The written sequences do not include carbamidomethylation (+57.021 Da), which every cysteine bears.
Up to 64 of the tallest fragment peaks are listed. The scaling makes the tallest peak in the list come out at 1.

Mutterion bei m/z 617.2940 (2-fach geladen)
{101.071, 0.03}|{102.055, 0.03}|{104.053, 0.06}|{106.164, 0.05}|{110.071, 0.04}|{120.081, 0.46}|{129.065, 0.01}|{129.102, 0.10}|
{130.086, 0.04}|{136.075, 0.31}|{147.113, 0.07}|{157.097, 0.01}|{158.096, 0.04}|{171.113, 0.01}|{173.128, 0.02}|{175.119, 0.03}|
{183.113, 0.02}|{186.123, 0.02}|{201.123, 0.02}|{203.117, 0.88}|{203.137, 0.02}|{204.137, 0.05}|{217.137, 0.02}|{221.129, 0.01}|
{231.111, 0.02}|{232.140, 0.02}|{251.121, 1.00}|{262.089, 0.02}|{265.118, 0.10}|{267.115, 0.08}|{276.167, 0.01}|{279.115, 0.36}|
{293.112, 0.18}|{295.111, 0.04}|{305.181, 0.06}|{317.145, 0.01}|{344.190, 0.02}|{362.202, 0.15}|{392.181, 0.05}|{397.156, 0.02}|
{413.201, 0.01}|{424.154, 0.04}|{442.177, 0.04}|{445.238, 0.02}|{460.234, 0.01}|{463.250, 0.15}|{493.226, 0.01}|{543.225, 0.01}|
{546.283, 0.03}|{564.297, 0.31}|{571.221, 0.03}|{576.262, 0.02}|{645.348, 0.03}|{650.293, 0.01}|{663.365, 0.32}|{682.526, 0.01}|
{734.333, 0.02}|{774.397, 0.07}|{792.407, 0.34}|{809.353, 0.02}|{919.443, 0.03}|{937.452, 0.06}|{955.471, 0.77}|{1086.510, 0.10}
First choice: FMYEVTTGTGK (confident)
Mods: none; Elemental formula: C55H84N12O18S; Calculated mass: 1232.5747 Da; Precursor error: -1.0 ppm; Matched intensity: 80%; Cleavages seen: 10 of 10; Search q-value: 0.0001; Observed mass: 1232.573 Da; Order taken from the database: none
Assignments:
mz,ion
147.113,y1
204.137,y2
305.181,y3
362.202,y4
463.250,y5
564.297,y6
663.365,y7
792.407,y8
955.471,y9
1086.510,y10
279.115,b2
442.177,b3
571.221,b4
129.102,y1-H2O
130.086,y1-NH3
186.123,y2-H2O
344.190,y4-H2O
445.238,y5-H2O
546.283,y6-H2O
645.348,y7-H2O
774.397,y8-H2O
937.452,y9-H2O
251.121,a2
543.225,a4
173.128,int VT-CO
183.113,int VT-H2O
201.123,int VT
265.118,int YE-CO
267.115,int MY-CO
293.112,int YE
295.111,int MY
317.145,int TGTG
392.181,int YEV
424.154,int MYE
493.226,int YEVT
102.055,Imm-E
104.053,Imm-M
120.081,Imm-F
136.075,Imm-Y

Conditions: Material from Marchantia polymorpha was analysed. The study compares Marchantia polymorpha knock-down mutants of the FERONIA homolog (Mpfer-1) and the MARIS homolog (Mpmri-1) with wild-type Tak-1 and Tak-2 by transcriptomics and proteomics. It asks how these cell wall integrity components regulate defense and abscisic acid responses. Recorded for this sample: run type: fraction series; material: thallus with rhizoids; pooled conditions: Tak-1, Tak-2, Mpfer-1, Mpmri-1; extract: strong cation exchange fractionation; fraction: SCX fraction 7. Cleavage enzyme: trypsin. Recorded with HCD fragmentation (instrument: Q Exactive Plus).